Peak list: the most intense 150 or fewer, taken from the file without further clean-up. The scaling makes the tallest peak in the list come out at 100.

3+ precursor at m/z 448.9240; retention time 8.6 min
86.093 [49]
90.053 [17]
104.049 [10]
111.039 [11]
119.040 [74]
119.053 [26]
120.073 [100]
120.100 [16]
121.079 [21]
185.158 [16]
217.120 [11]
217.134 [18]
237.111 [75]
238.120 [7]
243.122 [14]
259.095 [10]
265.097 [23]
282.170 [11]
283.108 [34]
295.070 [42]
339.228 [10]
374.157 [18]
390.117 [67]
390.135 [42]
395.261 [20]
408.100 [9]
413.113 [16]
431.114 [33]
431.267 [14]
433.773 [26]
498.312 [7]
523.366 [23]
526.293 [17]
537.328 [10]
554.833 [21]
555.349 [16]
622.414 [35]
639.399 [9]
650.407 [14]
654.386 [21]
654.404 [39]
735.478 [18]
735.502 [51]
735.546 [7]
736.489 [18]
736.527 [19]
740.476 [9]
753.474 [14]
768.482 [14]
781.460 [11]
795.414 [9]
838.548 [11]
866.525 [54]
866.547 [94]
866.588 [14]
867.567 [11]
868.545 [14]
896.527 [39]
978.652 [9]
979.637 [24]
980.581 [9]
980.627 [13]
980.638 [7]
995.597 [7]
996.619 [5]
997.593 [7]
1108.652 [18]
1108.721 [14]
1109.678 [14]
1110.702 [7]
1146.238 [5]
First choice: LVKPIALMIEFA
Match confidence: 90%
Mods: none
Monoisotopic mass: 1343.7887 Da
Error: -28.6 ppm
Bonds covered: 6 of 11
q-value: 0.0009
Neutral mass: 1343.750 Da
Annotated peaks: y1 = 90.053, b6 = 622.414, b7 = 735.502, b8 = 866.547, b8 2+ = 433.773, b9 = 979.637, b10 = 1108.652, b10 2+ = 554.833, a8 = 838.548, imm(L/I) = 86.093, imm(M) = 104.049, b9 13C = 980.638

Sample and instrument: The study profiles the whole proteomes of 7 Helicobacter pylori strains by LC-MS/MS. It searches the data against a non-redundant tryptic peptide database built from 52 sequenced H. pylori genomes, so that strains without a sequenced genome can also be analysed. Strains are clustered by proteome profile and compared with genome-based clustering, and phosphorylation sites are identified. Conditions of this sample: organism: Helicobacter pylori. The peptides come from proteins digested with trypsin.